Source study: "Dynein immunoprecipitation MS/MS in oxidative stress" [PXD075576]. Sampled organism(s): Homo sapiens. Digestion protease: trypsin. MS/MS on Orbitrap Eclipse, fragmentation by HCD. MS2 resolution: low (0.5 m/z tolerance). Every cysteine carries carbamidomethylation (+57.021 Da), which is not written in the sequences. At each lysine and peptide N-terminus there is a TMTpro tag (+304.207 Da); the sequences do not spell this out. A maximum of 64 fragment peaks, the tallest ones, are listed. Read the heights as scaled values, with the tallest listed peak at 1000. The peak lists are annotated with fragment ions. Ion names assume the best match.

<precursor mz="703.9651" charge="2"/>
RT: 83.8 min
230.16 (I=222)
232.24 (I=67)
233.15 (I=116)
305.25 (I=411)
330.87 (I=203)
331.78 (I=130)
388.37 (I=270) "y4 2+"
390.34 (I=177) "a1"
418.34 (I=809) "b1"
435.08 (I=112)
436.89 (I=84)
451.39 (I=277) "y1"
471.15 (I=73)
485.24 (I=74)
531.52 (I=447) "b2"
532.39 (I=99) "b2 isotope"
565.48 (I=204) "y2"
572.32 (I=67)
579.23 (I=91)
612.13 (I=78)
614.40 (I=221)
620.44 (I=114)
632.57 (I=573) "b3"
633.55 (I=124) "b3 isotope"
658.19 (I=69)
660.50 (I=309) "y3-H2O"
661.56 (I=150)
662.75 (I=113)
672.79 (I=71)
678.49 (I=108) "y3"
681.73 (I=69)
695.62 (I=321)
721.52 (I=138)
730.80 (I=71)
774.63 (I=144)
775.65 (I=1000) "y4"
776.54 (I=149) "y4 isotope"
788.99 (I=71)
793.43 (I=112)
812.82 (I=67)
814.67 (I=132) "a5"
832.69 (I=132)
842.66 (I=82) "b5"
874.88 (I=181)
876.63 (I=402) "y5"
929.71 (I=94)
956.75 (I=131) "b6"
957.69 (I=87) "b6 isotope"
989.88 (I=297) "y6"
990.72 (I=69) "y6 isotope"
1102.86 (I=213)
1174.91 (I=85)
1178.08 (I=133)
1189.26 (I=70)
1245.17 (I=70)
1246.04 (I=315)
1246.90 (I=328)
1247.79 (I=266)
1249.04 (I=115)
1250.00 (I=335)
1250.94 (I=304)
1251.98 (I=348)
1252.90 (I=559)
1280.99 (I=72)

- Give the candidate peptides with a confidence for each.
  IITPLNK, probability 99%

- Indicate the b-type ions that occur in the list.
  b1, b2, b3, b5 and b6.

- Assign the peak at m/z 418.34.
  You are looking at b1 at m/z 418.34, which corresponds to the first residue (I), charge 1+.

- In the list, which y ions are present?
  y1, y2, y3, y4, y5 and y6.